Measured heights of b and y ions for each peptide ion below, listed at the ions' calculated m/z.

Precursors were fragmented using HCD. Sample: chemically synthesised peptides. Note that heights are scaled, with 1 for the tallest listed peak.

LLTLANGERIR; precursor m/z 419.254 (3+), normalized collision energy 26
175.119=0.03 <y1>
227.175=0.06 <b2>
372.709=0.01 <y6++>
408.228=0.09 <y7++>
464.770=0.11 <y8++>
515.294=1.00 <y9++>
571.836=0.24 <y10++>
815.448=0.01 <y7>

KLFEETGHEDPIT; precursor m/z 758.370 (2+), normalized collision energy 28
120.066=0.02 <y1>
233.150=0.03 <y2>
242.186=0.10 <b2>
330.202=0.46 <y3>
389.255=0.06 <b3>
445.229=0.07 <y4>
471.738=0.06 <b8++>
518.297=0.04 <b4>
536.259=0.05 <b9++>
564.246=0.02 <y10++>
574.272=0.01 <y5>
593.772=1.00 <b10++>
642.299=0.79 <b11++>
647.340=0.05 <b5>
698.841=0.65 <b12++>
711.331=0.03 <y6>
748.388=0.04 <b6>
768.352=0.05 <y7>
805.409=0.05 <b7>
869.400=0.06 <y8>
942.468=0.10 <b8>
998.443=0.05 <y9>
1071.510=0.12 <b9>
1127.485=0.07 <y10>
1186.537=0.56 <b10>
1274.554=0.13 <y11>
1283.590=0.02 <b11>
1387.638=0.05 <y12>

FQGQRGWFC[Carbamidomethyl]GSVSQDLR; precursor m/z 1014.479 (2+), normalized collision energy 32
175.119=0.21 <y1>
276.134=0.06 <b2>
288.203=1.00 <y2>
333.156=0.02 <b3>
403.230=0.02 <y3>
461.214=0.01 <b4>
531.289=0.02 <y4>
617.315=0.06 <b5>
618.321=0.06 <y5>
656.288=0.02 <b11++>
674.337=0.03 <b6>
717.389=0.02 <y6>
813.368=0.02 <b14++>
860.416=0.03 <b7>
861.442=0.05 <y8>
876.915=0.03 <y15++>
940.945=0.02 <y16++>
1007.485=0.03 <b8>
1021.473=0.05 <y9>
1167.515=0.02 <b9>
1168.542=0.08 <y10>
1224.537=0.03 <b10>
1311.569=0.01 <b11>
1354.621=0.02 <y11>
1410.637=0.03 <b12>
1411.642=0.11 <y12>
1740.755=0.36 <b15>
1853.839=0.03 <b16>

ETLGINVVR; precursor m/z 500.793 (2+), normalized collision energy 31
175.119=0.15 <y1>
231.098=0.10 <b2>
274.187=0.10 <y2>
300.695=0.02 <y5++>
373.256=0.10 <y3>
385.748=0.04 <y7++>
401.203=0.02 <b4>
487.299=0.72 <y4>
600.383=0.20 <y5>
657.404=1.00 <y6>
770.488=0.38 <y7>
871.536=0.02 <y8>

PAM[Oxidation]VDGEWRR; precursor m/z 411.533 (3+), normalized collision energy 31
169.097=0.15 <b2>
175.119=0.15 <y1>
259.153=0.26 <y3++>
316.133=0.07 <b3>
352.185=1.00 <y5++>
409.699=0.09 <y6++>
415.201=0.03 <b4>
459.233=0.22 <y7++>
517.299=0.03 <y3>
530.228=0.03 <b5>
532.751=0.23 <y8++>
568.269=0.39 <y9++>
703.363=0.04 <y5>
818.390=0.03 <y6>

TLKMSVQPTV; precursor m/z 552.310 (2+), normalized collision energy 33
118.086=0.25 <y1>
215.139=0.16 <b2>
219.134=0.34 <y2>
316.187=1.00 <y3>
343.234=0.04 <b3>
394.720=0.05 <b7++>
443.247=0.03 <b8++>
444.245=0.14 <y4>
445.244=0.04 <y8++>
474.274=0.15 <b4>
561.307=0.12 <b5>
660.375=0.24 <b6>
788.433=0.43 <b7>
889.481=0.14 <y8>
986.534=0.38 <b9>

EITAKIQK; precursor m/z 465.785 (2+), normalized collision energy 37
147.113=0.35 <y1>
243.134=0.18 <b2>
258.679=0.02 <y4++>
275.171=0.35 <y2>
294.197=0.07 <y5++>
344.182=0.03 <b3>
344.721=0.27 <y6++>
388.255=0.56 <y3>
401.263=0.05 <y7++>
516.350=0.41 <y4>
543.314=0.09 <b5>
587.388=0.43 <y5>
656.398=0.03 <b6>
688.435=1.00 <y6>
784.456=0.02 <b7>
801.519=0.02 <y7>

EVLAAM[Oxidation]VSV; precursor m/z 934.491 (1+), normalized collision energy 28
205.118=0.03 <y2>
229.118=0.15 <b2>
304.187=0.10 <y3>
342.202=0.23 <b3>
413.239=0.29 <b4>
451.222=0.28 <y4>
484.277=0.50 <b5>
522.259=0.13 <y5>
593.296=0.06 <y6>
631.312=1.00 <b6>
706.380=0.12 <y7>
730.380=0.45 <b7>
817.412=0.09 <b8>

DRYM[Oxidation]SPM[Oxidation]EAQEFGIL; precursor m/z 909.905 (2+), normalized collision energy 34
132.102=0.13 <y1>
245.186=0.35 <y2>
272.135=0.22 <b2>
302.207=0.06 <y3>
435.199=0.13 <b3>
449.276=0.06 <y4>
457.181=0.60 <b7++>
521.702=0.88 <b8++>
557.221=0.68 <b9++>
582.234=0.70 <b4>
621.250=0.22 <b10++>
669.266=1.00 <b5>
685.771=0.71 <b11++>
787.816=0.08 <b13++>
913.354=0.46 <b7>
1042.397=0.62 <b8>
1113.434=0.76 <b9>
1241.493=0.22 <b10>
1370.535=0.20 <b11>

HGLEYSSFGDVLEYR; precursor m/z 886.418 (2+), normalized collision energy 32
175.119=0.20 <y1>
195.088=1.00 <b2>
308.172=0.42 <b3>
338.182=0.44 <y2>
437.214=0.50 <b4>
467.225=0.07 <y3>
600.278=0.23 <b5>
679.377=0.40 <y5>
851.426=0.26 <y7>
921.410=0.07 <b8>
998.494=0.21 <y8>
1085.526=0.34 <y9>
1093.458=0.13 <b10>
1172.558=0.60 <y10>
1192.527=0.10 <b11>
1335.622=0.67 <y11>
1434.654=0.07 <b13>
1464.664=0.46 <y12>
1577.748=0.43 <y13>
1634.770=0.66 <y14>